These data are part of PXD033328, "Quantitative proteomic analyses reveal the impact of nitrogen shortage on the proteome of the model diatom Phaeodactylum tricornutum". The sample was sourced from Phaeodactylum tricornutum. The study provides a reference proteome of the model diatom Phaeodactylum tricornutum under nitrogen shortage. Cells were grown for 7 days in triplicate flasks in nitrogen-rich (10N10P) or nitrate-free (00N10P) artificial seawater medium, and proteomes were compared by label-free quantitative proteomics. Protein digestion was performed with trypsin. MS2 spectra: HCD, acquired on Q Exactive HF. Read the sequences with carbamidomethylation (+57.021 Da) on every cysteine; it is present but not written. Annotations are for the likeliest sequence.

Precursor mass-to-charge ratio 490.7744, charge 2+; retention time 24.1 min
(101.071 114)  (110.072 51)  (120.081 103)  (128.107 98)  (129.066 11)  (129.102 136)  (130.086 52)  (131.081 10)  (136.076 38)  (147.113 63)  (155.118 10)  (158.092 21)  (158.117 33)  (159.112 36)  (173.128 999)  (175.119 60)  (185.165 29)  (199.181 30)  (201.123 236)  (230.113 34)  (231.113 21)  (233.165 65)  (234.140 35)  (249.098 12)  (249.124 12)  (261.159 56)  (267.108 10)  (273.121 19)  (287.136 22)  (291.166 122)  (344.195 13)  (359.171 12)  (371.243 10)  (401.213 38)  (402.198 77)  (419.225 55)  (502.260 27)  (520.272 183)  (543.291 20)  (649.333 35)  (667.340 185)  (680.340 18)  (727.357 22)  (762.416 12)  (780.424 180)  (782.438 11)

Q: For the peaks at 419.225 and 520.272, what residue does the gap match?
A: Observed difference: 101.047. Matching residue: threonine (T). Residue mass: 101.048.

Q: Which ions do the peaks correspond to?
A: imm(Q) at 101.071; imm(F) at 120.081; y1-H2O at 129.102; y1-NH3 at 130.086; y1 at 147.113; a2 at 173.128; b2 at 201.123; int(TQ) at 230.113; int(FT-H2O) at 231.113; int(IF-CO) at 233.165; int(FT) at 249.124; int(IF) at 261.159; int(QGS) at 273.121; int(TQG) at 287.136; y3 at 291.166; y4-H2O at 401.213; y4-NH3 at 402.198; y4 at 419.225; y5-H2O at 502.260; y5 at 520.272; y6-H2O at 649.333; y6 at 667.340; y7-H2O at 762.416; y7 at 780.424

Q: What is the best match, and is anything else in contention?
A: TVIFTQGSK (prob. 0.99)

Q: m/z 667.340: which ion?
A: mz=667.340; ion=y6; description=the last 6 residues (FTQGSK), charge 1+

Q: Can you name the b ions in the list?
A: b2.

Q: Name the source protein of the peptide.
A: Adenosine kinase (PHATRDRAFT_51242, B7GCE4), residues 257 to 265.